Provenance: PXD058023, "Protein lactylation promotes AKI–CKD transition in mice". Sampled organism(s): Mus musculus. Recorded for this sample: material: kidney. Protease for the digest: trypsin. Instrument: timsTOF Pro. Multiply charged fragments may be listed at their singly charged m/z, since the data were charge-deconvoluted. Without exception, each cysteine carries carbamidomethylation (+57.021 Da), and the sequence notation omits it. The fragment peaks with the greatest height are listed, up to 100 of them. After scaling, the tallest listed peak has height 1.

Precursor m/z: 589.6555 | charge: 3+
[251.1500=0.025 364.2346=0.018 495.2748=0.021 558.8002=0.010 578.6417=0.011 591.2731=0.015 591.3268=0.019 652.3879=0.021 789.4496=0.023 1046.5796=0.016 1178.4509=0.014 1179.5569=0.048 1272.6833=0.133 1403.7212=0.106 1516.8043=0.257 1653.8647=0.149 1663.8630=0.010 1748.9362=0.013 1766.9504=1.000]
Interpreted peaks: 652.3879 (y5); 789.4496 (y6 +H); 1046.5796 (y8 +GK[+72.0211]); 1272.6833 (y10 +PE); 1403.7212 (y11 +M); 1516.8043 (y12 +L); 1653.8647 (y13 +H); 251.1500 (b2 +LH); 364.2346 (b3 +L); 495.2748 (b4 +M); 1766.9504 (parent)
Assignment: LHLMPEGK[+72.0211]HNLHLR
Estimated probability: 85%
Next best: something unlisted (confidence 15%)
Monoisotopic mass: 1765.9410 Da
Error: +2.1 ppm
Explained intensity: 93%
Residues whose order the peaks leave open: P5-E6, G7-K8, N10-R14